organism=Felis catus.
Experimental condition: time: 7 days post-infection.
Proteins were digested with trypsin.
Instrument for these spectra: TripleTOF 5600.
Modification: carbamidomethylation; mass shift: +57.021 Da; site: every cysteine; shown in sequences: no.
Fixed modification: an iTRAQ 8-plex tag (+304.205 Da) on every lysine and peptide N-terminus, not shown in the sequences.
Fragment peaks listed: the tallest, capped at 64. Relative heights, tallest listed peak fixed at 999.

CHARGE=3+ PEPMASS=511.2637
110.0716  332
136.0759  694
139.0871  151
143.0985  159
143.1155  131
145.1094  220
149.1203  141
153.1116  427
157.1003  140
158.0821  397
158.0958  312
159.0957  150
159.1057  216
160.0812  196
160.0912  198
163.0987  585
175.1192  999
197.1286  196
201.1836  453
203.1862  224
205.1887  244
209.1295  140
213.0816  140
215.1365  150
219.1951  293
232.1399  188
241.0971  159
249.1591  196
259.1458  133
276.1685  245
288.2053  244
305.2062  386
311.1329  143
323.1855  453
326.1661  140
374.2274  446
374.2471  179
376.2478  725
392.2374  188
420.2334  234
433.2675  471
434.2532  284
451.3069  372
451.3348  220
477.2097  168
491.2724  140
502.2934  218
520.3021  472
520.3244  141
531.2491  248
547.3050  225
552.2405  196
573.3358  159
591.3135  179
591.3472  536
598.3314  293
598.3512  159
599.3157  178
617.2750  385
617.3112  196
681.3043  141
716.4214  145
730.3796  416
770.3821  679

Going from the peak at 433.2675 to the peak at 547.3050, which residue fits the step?
Measured gap 114.0375 versus residue mass 114.0429: a match to asparagine (N).

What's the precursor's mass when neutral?
Result 1530.769 Da; calc: (m/z − 1.00728) × 3.

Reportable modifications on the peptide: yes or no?
No, nothing to report.

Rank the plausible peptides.
AGNSQGDFYIR
Estimated confidence: very strong, 99%

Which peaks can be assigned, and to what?
| m/z | ion |
|---|---|
| 136.0759 | immonium Y |
| 175.1192 | y1 |
| 288.2053 | y2 |
| 376.2478 | b1 |
| 433.2675 | b2 |
| 547.3050 | b3 |
| 598.3314 | y4 |
| 617.3112 | b4-NH3 |
| 770.3821 | y6 |

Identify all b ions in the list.
b1, b2 and b3.

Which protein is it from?
EGF-like domain-containing protein (EFEMP2, A0ABI7ZMI9), residues 479 to 489.